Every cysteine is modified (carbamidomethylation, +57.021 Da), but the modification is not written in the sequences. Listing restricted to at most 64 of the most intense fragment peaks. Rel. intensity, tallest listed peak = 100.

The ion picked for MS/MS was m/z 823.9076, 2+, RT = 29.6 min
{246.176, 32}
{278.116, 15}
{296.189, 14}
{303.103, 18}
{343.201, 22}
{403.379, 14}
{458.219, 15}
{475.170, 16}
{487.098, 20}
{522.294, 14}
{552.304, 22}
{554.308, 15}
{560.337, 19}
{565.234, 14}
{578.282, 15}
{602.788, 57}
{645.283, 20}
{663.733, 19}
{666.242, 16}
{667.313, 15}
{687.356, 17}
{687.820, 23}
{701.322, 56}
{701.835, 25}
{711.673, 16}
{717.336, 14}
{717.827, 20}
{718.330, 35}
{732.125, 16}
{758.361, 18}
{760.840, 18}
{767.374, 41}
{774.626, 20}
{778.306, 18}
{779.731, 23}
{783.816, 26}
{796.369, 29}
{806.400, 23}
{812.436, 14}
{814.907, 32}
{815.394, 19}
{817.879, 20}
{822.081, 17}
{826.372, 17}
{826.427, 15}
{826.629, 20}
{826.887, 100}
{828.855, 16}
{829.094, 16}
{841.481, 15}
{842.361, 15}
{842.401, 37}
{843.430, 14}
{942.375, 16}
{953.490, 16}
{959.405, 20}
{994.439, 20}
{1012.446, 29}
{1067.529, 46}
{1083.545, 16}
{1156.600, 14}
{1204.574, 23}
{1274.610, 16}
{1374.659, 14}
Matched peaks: 246.18: y2; 296.19: b3-H2O; 522.29: y4; 602.79: y10++; 667.31: y11++; 701.32: b12++; 717.83: y12++; 758.36: y13-H2O++; 767.37: y13++; 796.37: b7; 814.91: precursor-H2O++; 815.39: precursor-NH3++; 994.44: b9-H2O; 1012.45: b9; 1067.53: y9; 1204.57: y10
Peptide call: LVTEHSESELFEVK
Confidence: very high
Mods: none
Elemental formula: C73H115N17O26
Precursor mass error: -11.7 ppm
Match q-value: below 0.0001
Measured neutral mass: 1645.801 Da

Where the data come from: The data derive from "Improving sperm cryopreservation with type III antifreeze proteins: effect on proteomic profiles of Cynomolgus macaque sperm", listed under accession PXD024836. Sample details: organism: Macaca fascicularis; material: sperm. Proteins were subjected to digestion with trypsin. MS instrument: timsTOF Pro.